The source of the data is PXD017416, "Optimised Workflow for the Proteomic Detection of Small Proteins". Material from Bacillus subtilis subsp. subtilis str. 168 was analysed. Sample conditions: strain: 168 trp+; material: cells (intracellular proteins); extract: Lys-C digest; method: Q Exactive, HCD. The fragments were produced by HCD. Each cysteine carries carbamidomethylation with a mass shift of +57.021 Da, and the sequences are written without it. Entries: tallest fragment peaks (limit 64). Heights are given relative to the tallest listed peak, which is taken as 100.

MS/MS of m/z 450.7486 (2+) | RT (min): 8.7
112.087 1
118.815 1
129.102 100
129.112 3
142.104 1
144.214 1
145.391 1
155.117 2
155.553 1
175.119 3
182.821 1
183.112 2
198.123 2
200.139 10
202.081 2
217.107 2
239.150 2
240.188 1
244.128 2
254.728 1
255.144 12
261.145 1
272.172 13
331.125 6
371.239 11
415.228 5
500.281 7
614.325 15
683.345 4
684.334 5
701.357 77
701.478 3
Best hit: AKSNEVPR
Confidence: firm
Mods: none
Molecular formula: C37H65N13O13
Share of listed intensity explained: 59%
Backbone bonds with an ion: 7 of 7
From protein: Small ribosomal subunit protein uS8 (rpsH, P12879)
Protein's organism: Bacillus subtilis
Order taken from the database: none
Explained peaks: 701.357: y6, 614.325: y5, 272.172: y2, 255.144: y2-NH3, 371.239: y3, 200.139: b2, 500.281: y4, 331.125: internal SNE, 415.228: y7²⁺, 684.334: y6-NH3, 683.345: y6-H2O, 175.119: y1, 129.112: imm R, 183.112: b2-NH3, 202.081: internal SN, 112.087: imm R-NH3